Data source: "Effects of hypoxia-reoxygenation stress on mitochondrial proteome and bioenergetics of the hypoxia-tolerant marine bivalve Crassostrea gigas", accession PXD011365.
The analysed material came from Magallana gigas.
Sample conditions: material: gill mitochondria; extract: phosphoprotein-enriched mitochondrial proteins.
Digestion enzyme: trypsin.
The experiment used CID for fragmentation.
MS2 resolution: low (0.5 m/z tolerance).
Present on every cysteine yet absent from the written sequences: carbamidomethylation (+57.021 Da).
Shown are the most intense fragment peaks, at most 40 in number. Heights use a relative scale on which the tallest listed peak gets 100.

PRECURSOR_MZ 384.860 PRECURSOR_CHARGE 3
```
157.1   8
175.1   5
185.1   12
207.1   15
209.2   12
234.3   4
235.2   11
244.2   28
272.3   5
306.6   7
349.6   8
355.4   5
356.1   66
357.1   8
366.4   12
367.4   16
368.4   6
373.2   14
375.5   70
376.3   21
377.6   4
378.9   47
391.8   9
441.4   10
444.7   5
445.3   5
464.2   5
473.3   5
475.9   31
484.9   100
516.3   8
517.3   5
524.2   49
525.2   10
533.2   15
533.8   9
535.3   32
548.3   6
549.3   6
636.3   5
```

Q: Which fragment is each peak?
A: 209.2 is y3²⁺ +NRK, 207.1 is y5³⁺ +SD, 391.8 is y6²⁺ +Y, 441.4 is y7²⁺ +V, 484.9 is y8²⁺ +S, 533.2 is y9²⁺ +P, 356.1 is y9³⁺, 185.1 is b2 +SP, 272.3 is b3 +S, 516.3 is b5-H2O, 157.1 is a2, 244.2 is a3, 378.9 is prec-H2O³⁺

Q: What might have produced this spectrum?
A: SPSVYSDNRK
Estimated probability: 99%

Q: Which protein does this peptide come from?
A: inositol-polyphosphate 5-phosphatase (CGI_10028824, K1RGE0), residues 172 to 181 (shared; other genes: 1).

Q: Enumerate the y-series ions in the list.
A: y3, y5, y6, y7, y8 and y9.

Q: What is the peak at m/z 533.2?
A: m/z 533.2 is assigned as y9²⁺, that is, the last 9 residues (PSVYSDNRK), charge 2+.

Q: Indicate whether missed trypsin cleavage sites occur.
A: Yes; the enzyme missed 1, after R9.